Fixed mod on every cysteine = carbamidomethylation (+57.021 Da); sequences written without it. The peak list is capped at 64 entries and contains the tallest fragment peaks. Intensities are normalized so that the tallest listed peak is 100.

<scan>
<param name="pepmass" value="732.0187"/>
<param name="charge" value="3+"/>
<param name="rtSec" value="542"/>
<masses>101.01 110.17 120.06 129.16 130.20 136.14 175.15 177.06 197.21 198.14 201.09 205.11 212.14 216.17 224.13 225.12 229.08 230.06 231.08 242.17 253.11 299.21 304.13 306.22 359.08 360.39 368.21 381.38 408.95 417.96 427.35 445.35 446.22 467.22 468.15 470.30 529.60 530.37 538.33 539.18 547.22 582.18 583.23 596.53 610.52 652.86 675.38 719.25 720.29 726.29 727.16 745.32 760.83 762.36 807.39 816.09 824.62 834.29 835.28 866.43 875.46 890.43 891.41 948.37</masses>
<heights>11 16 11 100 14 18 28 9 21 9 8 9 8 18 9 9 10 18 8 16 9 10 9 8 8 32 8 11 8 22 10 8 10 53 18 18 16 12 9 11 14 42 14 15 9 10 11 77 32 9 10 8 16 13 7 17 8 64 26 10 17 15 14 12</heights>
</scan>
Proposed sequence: KLGFTQSQIDEIDHDYER
Estimated confidence: 99%
Mods: none
Chemical formula: C95H144N26O34
Theoretical neutral mass: 2193.0338 Da
Bond coverage: 14 of 17
Precursor neutral mass: 2193.034 Da
Residues whose order the peaks leave open: K1-L2, D10-I12
Fragment ions: [(719.25, "y5"), (834.29, "y6"), (467.22, "y3"), (582.18, "y4"), (360.39, "y5(2+)"), (720.29, "y5 13C"), (175.15, "y1"), (835.28, "y6 13C"), (136.14, "immonium Y"), (468.15, "y3 13C"), (760.83, "y12(2+)"), (110.17, "immonium H"), (242.17, "b2"), (890.43, "b8"), (596.53, "y9(2+)"), (547.22, "b5"), (583.23, "y4 13C"), (762.36, "b7"), (948.37, "y15(2+)"), (675.38, "b6"), (101.01, "a1"), (120.06, "immonium F"), (299.21, "b3"), (652.86, "y10(2+)"), (446.22, "b4"), (224.13, "b2-H2O or b4(2+)"), (726.29, "prec-H2O(3+)"), (304.13, "y2"), (824.62, "y13(2+)"), (745.32, "b7-NH3"), (807.39, "b14(2+)")]

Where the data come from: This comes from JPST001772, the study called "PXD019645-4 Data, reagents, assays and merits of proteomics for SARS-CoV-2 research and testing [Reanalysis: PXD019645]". Spectral libraries for DIA and PRM assays of viral proteins were also generated. The peptides come from proteins digested with trypsin. What were the spectra measured on? Orbitrap Fusion Lumos. Fragment tolerance: 0.5 m/z.